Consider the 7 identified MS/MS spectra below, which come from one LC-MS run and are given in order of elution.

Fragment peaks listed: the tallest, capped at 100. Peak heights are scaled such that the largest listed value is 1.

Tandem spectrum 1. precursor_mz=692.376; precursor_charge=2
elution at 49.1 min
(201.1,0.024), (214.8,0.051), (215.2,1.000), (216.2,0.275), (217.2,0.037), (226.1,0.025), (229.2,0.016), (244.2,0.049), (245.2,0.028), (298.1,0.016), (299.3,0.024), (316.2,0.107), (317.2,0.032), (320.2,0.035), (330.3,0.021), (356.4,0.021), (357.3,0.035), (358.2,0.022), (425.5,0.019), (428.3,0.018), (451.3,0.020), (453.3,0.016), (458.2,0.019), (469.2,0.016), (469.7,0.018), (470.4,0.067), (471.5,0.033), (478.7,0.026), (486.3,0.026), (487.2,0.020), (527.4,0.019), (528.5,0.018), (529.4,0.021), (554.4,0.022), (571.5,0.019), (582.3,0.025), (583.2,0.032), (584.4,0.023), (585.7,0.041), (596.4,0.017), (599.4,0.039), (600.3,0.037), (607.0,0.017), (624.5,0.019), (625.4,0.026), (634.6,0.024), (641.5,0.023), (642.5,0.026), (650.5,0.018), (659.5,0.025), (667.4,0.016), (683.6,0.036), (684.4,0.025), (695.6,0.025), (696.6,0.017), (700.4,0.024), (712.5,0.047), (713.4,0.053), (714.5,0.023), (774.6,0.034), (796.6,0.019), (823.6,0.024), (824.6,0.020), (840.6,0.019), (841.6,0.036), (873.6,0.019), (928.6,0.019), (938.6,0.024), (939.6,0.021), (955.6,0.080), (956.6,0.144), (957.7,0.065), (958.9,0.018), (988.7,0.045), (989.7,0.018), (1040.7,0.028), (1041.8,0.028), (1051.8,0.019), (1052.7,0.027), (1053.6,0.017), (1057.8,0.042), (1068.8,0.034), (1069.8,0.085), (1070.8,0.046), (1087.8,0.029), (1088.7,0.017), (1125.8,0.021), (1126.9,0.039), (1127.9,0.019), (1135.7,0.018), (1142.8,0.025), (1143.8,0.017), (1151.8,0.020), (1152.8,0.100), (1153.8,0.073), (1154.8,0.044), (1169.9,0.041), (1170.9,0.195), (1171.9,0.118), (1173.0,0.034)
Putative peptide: KDLIGNAQDITPV
Probability: 0.99
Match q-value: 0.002
Peaks accounted for: y2+ = 215.2, b2-H2O+ = 226.1, b2+ = 244.2, y3+ = 316.2, b3+ = 357.3, b4+ = 470.4, b6+ = 641.5, b7+ = 712.5, b9-NH3+ = 938.6, b9+ = 955.6, a10+ = 1040.7

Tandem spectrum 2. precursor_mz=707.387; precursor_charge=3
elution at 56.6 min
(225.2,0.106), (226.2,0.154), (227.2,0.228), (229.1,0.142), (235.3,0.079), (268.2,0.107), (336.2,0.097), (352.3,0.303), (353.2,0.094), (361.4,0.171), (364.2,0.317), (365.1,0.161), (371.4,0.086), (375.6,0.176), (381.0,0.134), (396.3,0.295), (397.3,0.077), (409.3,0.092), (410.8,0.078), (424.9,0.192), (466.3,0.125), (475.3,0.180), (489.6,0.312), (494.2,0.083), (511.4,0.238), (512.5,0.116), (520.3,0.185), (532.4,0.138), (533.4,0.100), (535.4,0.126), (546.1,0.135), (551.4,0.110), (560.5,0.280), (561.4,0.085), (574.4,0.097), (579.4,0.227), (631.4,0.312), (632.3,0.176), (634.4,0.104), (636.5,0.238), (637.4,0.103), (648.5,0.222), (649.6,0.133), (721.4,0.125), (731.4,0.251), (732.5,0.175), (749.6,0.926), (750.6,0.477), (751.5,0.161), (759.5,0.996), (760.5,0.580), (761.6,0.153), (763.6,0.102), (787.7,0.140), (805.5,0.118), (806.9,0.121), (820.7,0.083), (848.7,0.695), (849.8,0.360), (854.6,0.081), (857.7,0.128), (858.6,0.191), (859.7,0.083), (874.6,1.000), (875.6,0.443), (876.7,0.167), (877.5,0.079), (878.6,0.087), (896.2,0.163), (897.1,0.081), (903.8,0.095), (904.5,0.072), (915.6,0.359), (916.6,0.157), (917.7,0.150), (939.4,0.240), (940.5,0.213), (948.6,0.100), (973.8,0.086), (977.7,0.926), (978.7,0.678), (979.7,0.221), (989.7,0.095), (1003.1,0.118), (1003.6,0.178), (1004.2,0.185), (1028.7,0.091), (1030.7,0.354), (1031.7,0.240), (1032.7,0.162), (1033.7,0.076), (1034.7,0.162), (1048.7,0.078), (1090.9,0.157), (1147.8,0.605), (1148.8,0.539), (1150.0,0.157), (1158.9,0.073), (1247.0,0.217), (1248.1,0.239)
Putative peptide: TIHGGIGLVELGVPEHPVAQP
Probability: 0.99
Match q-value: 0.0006
Peaks accounted for: y2-NH3+ = 227.2, b3+ = 352.3, b3+ 13C = 353.2, b8++ = 375.6, y4-H2O+ = 396.3, b4+ = 409.3, b9++ = 424.9, b5+ = 466.3, b10++ = 489.6, y5+ = 511.4, b11++ = 546.1, b12++ = 574.4, b6+ = 579.4, b7+ = 636.5, b7+ 13C = 637.4, y6+ = 648.5, b8+ = 749.6, b8+ 13C = 750.6, y7-H2O+ = 759.5, y7-H2O+ 13C = 760.5, a9+ = 820.7, b9+ = 848.7, b9+ 13C = 849.8, y8+ = 874.6, y8+ 13C = 875.6, b18++ = 903.8, b19++ = 939.4, y9+ = 973.8, b10+ = 977.7, b10+ 13C = 978.7, b20++ = 1003.1, y10+ = 1030.7, y10+ 13C = 1031.7, b11+ = 1090.9, b12+ = 1147.8, b12+ 13C = 1148.8

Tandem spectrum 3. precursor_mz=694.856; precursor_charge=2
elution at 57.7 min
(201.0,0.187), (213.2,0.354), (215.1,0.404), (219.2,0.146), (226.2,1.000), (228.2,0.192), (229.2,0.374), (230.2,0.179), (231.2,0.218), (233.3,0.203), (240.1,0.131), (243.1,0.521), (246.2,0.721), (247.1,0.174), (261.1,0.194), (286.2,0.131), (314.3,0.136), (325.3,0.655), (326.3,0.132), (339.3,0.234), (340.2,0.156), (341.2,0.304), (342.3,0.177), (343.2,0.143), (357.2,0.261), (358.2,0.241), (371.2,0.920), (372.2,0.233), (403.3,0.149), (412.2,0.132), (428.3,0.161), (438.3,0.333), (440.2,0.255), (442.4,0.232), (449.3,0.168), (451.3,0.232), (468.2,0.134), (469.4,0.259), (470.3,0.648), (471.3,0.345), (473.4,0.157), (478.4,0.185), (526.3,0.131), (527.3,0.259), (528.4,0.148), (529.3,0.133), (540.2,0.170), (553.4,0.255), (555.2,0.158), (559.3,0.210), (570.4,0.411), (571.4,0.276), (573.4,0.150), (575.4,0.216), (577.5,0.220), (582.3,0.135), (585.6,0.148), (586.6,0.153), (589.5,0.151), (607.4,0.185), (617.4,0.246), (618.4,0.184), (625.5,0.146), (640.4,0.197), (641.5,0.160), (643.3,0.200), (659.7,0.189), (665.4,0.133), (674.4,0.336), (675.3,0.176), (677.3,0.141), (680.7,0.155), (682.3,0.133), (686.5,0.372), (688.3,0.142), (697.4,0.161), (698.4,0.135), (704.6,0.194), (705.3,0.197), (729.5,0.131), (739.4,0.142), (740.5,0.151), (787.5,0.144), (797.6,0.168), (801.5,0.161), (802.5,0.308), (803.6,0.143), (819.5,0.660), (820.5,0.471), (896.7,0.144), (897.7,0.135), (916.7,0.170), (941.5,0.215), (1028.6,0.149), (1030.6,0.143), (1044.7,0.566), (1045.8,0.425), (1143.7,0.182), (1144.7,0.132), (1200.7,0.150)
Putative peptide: LEQVFSDPQVLN
Probability: 0.99
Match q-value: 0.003
Protein's organism: Arabidopsis thaliana
Peaks accounted for: a2+ = 215.1, y2-H2O+ = 228.2, b2+ = 243.1, y2+ = 246.2, b3+ = 371.2, b3+ 13C = 372.2, a4+ = 442.4, b4+ = 470.3, y4+ = 473.4, y5+ = 570.4, a5+ = 589.5, b5+ = 617.4, b7+ = 819.5, b9+ = 1044.7, b9+ 13C = 1045.8, b10+ = 1143.7, b10+ 13C = 1144.7

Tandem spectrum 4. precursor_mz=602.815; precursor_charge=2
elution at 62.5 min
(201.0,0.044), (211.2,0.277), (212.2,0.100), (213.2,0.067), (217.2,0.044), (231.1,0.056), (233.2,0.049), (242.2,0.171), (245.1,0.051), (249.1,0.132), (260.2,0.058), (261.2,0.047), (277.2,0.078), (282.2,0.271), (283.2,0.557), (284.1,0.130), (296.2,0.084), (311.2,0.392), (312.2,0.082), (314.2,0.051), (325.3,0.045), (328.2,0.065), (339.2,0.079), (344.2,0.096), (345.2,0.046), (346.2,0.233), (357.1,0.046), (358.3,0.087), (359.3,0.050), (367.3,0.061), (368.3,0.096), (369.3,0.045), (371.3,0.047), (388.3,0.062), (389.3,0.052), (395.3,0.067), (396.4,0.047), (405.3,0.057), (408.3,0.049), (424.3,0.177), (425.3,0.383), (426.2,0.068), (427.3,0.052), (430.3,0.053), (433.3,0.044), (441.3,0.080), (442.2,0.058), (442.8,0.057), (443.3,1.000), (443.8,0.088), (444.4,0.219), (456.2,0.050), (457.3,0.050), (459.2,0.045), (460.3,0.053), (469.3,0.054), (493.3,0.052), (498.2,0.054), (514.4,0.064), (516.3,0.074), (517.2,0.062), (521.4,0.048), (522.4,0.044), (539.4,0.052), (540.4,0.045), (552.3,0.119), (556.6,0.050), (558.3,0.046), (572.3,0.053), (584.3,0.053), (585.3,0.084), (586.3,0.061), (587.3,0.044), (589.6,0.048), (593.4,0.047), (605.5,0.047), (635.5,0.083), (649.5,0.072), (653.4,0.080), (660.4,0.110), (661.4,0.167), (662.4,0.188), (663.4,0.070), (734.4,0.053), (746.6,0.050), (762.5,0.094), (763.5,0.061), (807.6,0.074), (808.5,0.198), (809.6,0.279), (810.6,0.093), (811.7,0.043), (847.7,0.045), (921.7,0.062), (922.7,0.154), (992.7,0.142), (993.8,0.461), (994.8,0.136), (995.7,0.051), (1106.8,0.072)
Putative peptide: FYLQPLPPTE
Probability: 0.99
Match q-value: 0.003
Peaks accounted for: y2+ = 249.1, a2+ = 283.2, b2+ = 311.2, y3-H2O+ = 328.2, y3+ = 346.2, b3+ = 424.3, y4-H2O+ = 425.3, y4+ = 443.3, b4+ = 552.3, y6-H2O+ = 635.5, b5+ = 649.5, y6+ = 653.4, b6+ = 762.5

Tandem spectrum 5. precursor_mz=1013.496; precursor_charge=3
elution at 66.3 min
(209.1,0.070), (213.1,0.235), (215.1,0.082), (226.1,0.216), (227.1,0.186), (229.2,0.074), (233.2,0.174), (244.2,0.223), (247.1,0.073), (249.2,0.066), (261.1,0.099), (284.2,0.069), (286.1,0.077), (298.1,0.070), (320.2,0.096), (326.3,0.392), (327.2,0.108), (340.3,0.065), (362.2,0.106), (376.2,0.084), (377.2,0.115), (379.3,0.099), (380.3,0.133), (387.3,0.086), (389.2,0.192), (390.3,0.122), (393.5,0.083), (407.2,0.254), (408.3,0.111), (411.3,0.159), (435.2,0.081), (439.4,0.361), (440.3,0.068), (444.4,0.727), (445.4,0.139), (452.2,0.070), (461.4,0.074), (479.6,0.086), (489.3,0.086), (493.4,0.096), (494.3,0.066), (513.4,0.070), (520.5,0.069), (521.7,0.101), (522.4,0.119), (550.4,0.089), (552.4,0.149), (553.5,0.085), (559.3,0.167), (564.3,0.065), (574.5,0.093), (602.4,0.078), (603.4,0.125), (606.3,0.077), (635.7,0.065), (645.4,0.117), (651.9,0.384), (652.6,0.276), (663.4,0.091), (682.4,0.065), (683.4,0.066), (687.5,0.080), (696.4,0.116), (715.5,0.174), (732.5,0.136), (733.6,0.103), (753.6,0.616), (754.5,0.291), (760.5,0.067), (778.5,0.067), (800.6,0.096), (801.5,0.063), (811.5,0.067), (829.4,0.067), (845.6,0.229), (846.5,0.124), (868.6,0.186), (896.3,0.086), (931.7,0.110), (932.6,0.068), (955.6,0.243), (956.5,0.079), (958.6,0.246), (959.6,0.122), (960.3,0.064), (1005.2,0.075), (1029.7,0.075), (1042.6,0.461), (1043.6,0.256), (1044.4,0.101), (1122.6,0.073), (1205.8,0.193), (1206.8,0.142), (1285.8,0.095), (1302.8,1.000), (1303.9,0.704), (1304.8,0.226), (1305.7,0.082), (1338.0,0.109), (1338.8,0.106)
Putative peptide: DKYPDLIIYTDVALDPYSSDGHDGIVR with an M+1 precursor
Probability: 0.99
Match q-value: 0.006
Peaks accounted for: b2+ = 244.2, a3+ = 379.3, y3+ = 387.3, b3-H2O+ = 389.2, b3+ = 407.2, y4+ = 444.4, y4+ 13C = 445.4, y5+ = 559.3, b5-NH3+ = 602.4, y12++ = 651.9, y6+ = 696.4, b6-NH3+ = 715.5, b6+ = 732.5, y7+ = 753.6, b7+ = 845.6, b7+ 13C = 846.5, y8+ or b15++ = 868.6, y9+ = 955.6, y9+ 13C = 956.5, b8+ = 958.6, b8+ 13C = 959.6, y10+ = 1042.6, y10+ 13C = 1043.6, y11+ or b10-NH3+ = 1205.8, y12+ = 1302.8, y12+ 13C = 1303.9, b11+ = 1338.0, b11+ 13C = 1338.8

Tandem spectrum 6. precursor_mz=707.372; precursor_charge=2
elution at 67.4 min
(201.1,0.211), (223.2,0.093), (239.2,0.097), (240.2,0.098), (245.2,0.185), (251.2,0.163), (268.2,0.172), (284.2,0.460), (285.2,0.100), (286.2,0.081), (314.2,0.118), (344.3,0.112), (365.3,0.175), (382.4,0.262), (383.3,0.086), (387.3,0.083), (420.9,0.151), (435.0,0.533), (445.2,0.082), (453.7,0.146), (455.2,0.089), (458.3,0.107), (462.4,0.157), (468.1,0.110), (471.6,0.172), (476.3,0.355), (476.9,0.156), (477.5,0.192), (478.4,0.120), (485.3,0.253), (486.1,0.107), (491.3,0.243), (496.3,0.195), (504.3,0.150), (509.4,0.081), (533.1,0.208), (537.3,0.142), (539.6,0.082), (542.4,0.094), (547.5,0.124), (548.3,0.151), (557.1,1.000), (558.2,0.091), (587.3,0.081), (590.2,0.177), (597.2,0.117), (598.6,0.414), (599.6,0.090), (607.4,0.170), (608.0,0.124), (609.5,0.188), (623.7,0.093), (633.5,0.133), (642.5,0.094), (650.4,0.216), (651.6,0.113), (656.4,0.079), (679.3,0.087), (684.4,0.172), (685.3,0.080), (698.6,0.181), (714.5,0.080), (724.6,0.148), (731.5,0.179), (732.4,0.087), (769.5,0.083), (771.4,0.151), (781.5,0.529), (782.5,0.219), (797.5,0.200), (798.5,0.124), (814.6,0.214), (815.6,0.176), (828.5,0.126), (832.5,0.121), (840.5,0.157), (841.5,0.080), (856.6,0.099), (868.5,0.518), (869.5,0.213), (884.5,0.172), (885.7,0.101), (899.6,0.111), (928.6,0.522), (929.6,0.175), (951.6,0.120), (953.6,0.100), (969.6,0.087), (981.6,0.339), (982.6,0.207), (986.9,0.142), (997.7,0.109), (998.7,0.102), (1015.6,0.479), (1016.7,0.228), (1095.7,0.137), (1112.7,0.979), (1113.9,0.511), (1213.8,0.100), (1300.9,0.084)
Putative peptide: LSTPSFGDLNHLI
Probability: 0.99
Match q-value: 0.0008
Peaks accounted for: b2+ = 201.1, y2+ = 245.2, b3-H2O+ = 284.2, y3+ = 382.4, y3+ 13C = 383.3, a5+ = 458.3, y4+ = 496.3, y10++ = 557.1, y11-H2O++ = 598.6, y5+ = 609.5, b6+ = 633.5, prec-H2O++ = 698.6, y6+ = 724.6, y7+ = 781.5, y7+ 13C = 782.5, y8+ = 928.6, y8+ 13C = 929.6, y9+ = 1015.6, y9+ 13C = 1016.7, y10+ = 1112.7, y10+ 13C = 1113.9, y11+ = 1213.8, y12+ = 1300.9

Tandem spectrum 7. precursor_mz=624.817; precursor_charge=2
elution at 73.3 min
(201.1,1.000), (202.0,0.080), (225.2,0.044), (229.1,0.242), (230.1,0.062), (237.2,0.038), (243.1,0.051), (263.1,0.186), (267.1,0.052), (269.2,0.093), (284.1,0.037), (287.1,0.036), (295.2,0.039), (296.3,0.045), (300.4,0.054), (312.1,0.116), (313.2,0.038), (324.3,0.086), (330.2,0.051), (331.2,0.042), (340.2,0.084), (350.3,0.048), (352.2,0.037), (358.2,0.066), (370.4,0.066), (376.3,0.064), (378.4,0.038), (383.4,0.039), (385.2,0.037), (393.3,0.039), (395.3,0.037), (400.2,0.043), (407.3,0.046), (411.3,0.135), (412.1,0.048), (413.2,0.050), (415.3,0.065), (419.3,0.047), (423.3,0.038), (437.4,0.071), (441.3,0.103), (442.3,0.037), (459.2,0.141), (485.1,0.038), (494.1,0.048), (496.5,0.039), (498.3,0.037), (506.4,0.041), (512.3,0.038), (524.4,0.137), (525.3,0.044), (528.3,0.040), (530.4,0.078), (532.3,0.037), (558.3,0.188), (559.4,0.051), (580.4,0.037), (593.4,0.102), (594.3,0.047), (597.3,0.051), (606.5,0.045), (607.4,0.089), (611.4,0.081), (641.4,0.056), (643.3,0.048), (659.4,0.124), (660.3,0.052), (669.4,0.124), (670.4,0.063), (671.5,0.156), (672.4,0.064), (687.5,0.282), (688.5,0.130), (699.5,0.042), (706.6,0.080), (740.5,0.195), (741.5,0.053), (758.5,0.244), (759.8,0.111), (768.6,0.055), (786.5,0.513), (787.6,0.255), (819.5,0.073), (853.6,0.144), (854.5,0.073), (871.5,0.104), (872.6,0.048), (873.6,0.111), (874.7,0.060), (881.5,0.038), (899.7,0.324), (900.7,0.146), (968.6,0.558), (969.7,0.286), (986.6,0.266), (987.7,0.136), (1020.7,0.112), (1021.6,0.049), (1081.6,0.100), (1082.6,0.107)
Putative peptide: DLFSSHVLSLM
Probability: 0.99
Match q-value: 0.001
Peaks accounted for: a2+ = 201.1, b2+ = 229.1, y2+ = 263.1, y3+ = 350.3, b3-H2O+ = 358.2, b3+ = 376.3, b5-H2O+ = 532.3, a6+ = 659.4, b6-H2O+ = 669.4, b6-H2O+ 13C = 670.4, b6+ = 687.5, b6+ 13C = 688.5, y6+ = 699.5, a7+ = 758.5, y7+ = 786.5, y7+ 13C = 787.6, a8+ = 871.5, y8+ = 873.6, y8+ 13C = 874.7, b8-H2O+ = 881.5, b8+ = 899.7, b8+ 13C = 900.7, b9-H2O+ = 968.6, b9-H2O+ 13C = 969.7, b9+ = 986.6, b9+ 13C = 987.7, y9+ = 1020.7, y9+ 13C = 1021.6, b10-H2O+ = 1081.6

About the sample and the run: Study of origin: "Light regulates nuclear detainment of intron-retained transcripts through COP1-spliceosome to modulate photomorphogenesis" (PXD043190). Species: Arabidopsis thaliana. Experimental condition: genotype: DCS4 overexpression (Flag tag); treatment: immunoprecipitation bait DCS4 (Flag tag). Cleavage enzyme: trypsin. MS instrument: Orbitrap Fusion | fragmentation: HCD. Fragment m/z values are accurate only to about 0.5.